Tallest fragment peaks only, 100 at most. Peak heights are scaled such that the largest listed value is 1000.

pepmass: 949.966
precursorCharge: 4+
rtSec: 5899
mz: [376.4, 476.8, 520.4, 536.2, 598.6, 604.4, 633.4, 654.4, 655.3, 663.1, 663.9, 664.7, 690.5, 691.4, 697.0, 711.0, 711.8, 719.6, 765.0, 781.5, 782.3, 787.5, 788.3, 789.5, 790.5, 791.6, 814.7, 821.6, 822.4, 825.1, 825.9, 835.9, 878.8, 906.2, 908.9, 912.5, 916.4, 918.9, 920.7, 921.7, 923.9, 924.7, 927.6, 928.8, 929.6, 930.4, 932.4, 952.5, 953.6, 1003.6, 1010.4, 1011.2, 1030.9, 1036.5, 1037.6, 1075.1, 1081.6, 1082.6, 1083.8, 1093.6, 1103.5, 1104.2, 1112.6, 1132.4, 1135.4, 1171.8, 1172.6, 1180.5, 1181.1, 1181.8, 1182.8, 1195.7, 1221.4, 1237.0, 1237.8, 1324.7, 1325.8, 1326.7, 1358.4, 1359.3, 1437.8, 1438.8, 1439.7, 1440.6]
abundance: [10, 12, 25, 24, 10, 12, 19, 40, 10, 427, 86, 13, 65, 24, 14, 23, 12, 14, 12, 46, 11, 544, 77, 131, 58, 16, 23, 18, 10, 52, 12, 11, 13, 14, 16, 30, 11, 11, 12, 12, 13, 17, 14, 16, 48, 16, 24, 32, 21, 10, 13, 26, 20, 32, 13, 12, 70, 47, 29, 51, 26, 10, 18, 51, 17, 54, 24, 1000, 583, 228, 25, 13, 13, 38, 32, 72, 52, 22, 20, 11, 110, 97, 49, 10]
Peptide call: [TMT6plex]-SGNSDVYENEIPGGQYTN[Deamidated]LHFQAHSMGLGSK[TMT6plex], possible, 40% / [TMT6plex]-SGNSDVYENEIPGGQYTNLHFQ[Deamidated]AHSMGLGSK[TMT6plex], unlikely, 25% / [TMT6plex]-SGNSDVYENEIPGGQYTNLHFQAHSMGLGSK[TMT6plex] selected as M+1, unlikely, 15% / [TMT6plex]-SGNSDVYENEIPGGQ[Deamidated]YTNLHFQAHSMGLGSK[TMT6plex], unlikely, 10%
Neutral mass: 3795.835 Da
Peak identities (top candidate): 1180.5: y20 2+ | 787.5: y20 3+ | 663.1: b10 2+ | 789.5: b6 | 1437.8: b11 | 1438.8: b11 13C | 1324.7: b10 | 1081.6: b8 | 790.5: b6 13C | 1325.8: b10 13C | 1132.4: y19 2+ | 929.6: y15 2+ | 1082.6: b8 13C | 952.5: b7 | 1011.2: y16 2+ | 520.4: y3 | 953.6: b7 13C

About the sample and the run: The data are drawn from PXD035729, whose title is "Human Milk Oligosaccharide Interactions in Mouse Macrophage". Taxon: Mus musculus. Sample details: strain: RAW 264.7; material: macrophage cells; extract: streptavidin enrichment of probe-crosslinked proteins. The digesting enzyme was trypsin. Fragmentation = CID. Low-resolution MS/MS; allow 0.5 m/z on fragment masses.